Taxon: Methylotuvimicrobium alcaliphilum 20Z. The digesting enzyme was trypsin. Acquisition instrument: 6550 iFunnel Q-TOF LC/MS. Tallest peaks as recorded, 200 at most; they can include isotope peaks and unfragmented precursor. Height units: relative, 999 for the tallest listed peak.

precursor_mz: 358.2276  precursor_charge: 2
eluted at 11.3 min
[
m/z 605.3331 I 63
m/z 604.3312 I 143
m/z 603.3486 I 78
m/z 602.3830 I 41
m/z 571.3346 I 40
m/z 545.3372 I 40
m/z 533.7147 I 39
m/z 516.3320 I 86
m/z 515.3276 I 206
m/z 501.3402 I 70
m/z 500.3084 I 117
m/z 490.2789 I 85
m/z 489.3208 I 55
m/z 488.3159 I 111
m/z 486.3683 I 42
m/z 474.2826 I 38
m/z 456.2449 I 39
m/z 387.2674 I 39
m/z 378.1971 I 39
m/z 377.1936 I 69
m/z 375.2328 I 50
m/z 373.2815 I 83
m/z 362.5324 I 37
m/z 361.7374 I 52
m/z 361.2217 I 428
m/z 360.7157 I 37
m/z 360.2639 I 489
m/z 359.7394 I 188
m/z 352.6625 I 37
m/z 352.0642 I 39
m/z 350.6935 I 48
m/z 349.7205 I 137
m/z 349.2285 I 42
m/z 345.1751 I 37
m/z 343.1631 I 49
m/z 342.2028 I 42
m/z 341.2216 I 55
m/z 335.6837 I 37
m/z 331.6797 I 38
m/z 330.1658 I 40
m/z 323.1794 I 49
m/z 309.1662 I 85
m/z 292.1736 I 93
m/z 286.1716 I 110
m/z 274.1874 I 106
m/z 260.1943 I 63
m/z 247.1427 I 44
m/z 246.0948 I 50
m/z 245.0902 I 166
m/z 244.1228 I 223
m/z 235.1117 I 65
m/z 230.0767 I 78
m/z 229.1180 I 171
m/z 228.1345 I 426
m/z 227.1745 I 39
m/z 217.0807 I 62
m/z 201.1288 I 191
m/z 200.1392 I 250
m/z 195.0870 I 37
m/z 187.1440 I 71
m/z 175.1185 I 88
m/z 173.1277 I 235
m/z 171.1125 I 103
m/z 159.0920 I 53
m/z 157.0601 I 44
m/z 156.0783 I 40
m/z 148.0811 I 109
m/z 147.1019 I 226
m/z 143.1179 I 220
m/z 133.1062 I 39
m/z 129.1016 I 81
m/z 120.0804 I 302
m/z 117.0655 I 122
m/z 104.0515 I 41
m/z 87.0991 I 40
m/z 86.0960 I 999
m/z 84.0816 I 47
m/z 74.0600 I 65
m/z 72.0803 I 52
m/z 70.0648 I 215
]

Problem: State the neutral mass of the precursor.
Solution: Computed: 714.441 Da. Method: (m/z − 1.00728) × 2.

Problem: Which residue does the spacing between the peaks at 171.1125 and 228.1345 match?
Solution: The two peaks differ by 57.0220; this matches glycine (G), residue mass 57.0215.

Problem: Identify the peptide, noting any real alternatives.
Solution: VAGTIVR
Estimated confidence: 0.85
Competing matches: SLGAIVR (0.05)
The evidence is split between these peptides.

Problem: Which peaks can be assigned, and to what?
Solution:
imm(V) 72.0803
imm(T) 74.0600
imm(L/I) 86.0960
imm(L/I) 13C 87.0991
a2 143.1179
b2 171.1125
y1 175.1185
a3 200.1392
b3 228.1345
y2 274.1874
y3 387.2674
y4 488.3159
y4 13C 489.3208
y5 545.3372

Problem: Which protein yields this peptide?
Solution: ABC3 transporter permease C-terminal domain-containing protein (MEALZ_4010, G4T1B7), residues 635 to 641.